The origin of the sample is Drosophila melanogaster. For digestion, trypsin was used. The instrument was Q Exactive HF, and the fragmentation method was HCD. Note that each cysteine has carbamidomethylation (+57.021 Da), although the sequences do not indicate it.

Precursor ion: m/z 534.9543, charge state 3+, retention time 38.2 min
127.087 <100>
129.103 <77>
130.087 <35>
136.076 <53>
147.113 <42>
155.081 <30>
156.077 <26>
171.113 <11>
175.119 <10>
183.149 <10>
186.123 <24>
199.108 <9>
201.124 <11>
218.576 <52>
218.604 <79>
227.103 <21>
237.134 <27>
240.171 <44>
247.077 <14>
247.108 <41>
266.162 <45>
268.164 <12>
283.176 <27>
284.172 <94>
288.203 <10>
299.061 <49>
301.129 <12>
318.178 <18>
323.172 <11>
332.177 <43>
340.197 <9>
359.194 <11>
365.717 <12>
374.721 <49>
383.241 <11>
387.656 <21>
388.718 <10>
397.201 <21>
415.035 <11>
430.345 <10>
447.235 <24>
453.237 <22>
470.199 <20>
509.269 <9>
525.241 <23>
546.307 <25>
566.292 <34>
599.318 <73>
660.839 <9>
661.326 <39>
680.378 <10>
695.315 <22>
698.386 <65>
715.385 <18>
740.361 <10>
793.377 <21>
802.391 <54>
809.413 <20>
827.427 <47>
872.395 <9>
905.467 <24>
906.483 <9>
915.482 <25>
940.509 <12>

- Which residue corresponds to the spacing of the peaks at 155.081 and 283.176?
  Subtraction gives 128.095, which matches the residue mass of lysine (K) (128.095).

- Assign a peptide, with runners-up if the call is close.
  PGKPEGPLEVSEVHK
Estimated probability: 0.99

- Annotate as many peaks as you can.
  [(127.087, "a2"), (129.103, "y1-H2O"), (130.087, "y1-NH3"), (147.113, "y1"), (155.081, "b2"), (266.162, "y2-H2O"), (268.164, "internal GPL"), (283.176, "b3"), (284.172, "y2"), (323.172, "b7-H2O++"), (332.177, "b7++"), (383.241, "y3"), (388.718, "b8++"), (453.237, "b9++"), (509.269, "b5"), (566.292, "b6"), (599.318, "y5"), (660.839, "y12++"), (680.378, "y6-H2O"), (698.386, "y6"), (809.413, "y7-H2O"), (827.427, "y7"), (905.467, "b9"), (940.509, "y8")]

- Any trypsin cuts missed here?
  None present.

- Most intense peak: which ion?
  The identity of the m/z 127.087 peak is a2: the first 2 residues (PG), charge 1+, minus CO.

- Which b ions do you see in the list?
  b2, b3, b5, b6, b7, b8 and b9.